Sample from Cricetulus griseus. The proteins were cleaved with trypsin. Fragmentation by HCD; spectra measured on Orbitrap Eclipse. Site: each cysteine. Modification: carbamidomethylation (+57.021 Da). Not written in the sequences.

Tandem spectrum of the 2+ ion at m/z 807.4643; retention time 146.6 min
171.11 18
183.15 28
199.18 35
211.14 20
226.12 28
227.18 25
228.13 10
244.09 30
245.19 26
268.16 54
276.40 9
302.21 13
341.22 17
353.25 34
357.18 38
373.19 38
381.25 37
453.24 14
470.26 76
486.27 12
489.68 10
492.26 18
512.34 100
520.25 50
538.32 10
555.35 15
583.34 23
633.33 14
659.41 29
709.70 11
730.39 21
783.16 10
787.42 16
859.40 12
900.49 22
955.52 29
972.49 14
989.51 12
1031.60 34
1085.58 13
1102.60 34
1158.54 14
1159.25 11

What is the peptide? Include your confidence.
IINELPQFFPLGLI [firm]

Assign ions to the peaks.
LG internal at 171.11, LP-CO internal at 183.15, a2 at 199.18, LP internal at 211.14, PQ internal at 226.12, b2 at 227.18, NE internal at 244.09, y2 at 245.19, PLG internal at 268.16, y3 at 302.21, b3 at 341.22, INE internal at 357.18, PQF internal at 373.19, PLGL internal at 381.25, b4-NH3 at 453.24, b4 at 470.26, y5 at 512.34, PQFF internal at 520.25, a5 at 555.35, b5 at 583.34, y6 at 659.41, PQFFPL internal at 730.39, b8 at 955.52, y9 at 1031.60, b9 at 1102.60

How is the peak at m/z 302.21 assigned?
m/z 302.21 is labelled y3, which refers to the last 3 residues (GLI), charge 1+.